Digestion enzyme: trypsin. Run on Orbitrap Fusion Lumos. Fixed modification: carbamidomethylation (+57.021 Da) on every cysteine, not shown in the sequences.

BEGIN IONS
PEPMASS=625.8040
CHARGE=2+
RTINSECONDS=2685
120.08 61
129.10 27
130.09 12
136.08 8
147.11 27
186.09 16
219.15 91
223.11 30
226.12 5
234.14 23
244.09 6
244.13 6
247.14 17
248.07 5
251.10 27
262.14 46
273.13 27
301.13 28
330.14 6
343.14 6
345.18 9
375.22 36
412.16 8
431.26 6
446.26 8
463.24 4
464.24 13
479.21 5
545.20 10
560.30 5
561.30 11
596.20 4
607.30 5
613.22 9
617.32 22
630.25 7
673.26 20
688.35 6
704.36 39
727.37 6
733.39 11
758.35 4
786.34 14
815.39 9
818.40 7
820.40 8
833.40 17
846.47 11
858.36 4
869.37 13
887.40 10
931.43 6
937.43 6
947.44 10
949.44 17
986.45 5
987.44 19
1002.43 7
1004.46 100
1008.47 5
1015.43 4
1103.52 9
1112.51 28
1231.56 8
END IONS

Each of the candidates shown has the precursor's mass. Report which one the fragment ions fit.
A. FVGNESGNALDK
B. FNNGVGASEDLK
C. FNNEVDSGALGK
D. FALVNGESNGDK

A = FVGNESGNALDK. b and y ions matched in the spectrum: 12 for A, 3 for B, 2 for C and 5 for D.

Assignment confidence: very high, 99%
Explained peaks:
147.11 → y1
262.14 → y2
375.22 → y3
446.26 → y4
560.30 → y5
617.32 → y6
704.36 → y7
833.40 → y8
947.44 → y9
1004.46 → y10
1103.52 → y11
247.14 → b2
129.10 → y1-H2O
130.09 → y1-NH3
244.13 → y2-H2O
815.39 → y8-H2O
986.45 → y10-H2O
987.44 → y10-NH3
219.15 → a2
186.09 → internal NA
244.09 → internal NE
330.14 → internal SGNA
120.08 → imm. F
Probably mixed in: HYEDQLTESK (2+), giving y2 234.14, b2 301.13, y4 464.24, b4 545.20, b5 673.26, b6 786.34, y7 820.40, y8 949.44, y9 1112.51